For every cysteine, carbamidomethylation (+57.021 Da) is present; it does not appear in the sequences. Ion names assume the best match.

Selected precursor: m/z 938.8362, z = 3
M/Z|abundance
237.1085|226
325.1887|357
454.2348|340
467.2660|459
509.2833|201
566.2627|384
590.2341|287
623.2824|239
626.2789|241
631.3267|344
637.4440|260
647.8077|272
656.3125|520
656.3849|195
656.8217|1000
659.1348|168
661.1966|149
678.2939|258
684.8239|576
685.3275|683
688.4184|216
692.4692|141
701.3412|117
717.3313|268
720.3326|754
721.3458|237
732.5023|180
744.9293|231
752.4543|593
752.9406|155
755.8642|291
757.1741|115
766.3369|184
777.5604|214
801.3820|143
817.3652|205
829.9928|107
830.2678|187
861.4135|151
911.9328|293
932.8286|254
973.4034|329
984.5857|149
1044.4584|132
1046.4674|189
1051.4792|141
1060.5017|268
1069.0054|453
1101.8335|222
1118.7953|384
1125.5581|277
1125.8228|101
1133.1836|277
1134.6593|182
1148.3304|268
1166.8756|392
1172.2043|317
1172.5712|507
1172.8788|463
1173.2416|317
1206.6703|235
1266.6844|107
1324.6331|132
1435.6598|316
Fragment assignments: 801.3820 is y6, 1044.4584 is y9 +ADG, 656.3125 is y12²⁺ +PGI, 684.8239 is y13²⁺ +G, 720.3326 is y14²⁺ +A, 755.8642 is y15²⁺ +A, 1069.0054 is y21²⁺, 1125.5581 is y22²⁺ +I, 777.5604 is b7, 688.4184 is b13²⁺, 752.4543 is b15²⁺ +AG, 647.8077 is y12-NH3²⁺, 911.9328 is y18-NH3²⁺, 1060.5017 is y21-NH3²⁺, 932.8286 is prec-H2O³⁺, 325.1887 is GPGI internal, 685.3275 is y13²⁺ isotope
Top hit: IKPLIIVTPNTNAAGPGIADGYENFTK
Confidence in the match: 90%
Modified residues: none
Chemical formula: C128H204N32O39
Theoretical neutral mass: 2813.4963 Da
Mass error: -3.4 ppm
Share of listed intensity explained: 34%
Cleavages seen: 9 of 26
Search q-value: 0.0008
Protein: Endo-1,4-beta-xylanase Z (xynZ, P10478)
Residues: 117-143
Protein's organism: Acetivibrio thermocellus
Observed mass: 2813.487 Da
Order not fixed by the main ion series: I1-I5, T8-N12, P16-I18, A19-G21, Y22-K27

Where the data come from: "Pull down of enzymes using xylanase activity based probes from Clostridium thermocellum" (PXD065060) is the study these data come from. Sample: Acetivibrio thermocellus DSM 2360. Sample conditions: strain: DSM 2360; material: secretome; medium: MTC medium with cellobiose. Protease used: trypsin. Measurements were performed with timsTOF HT as the instrument.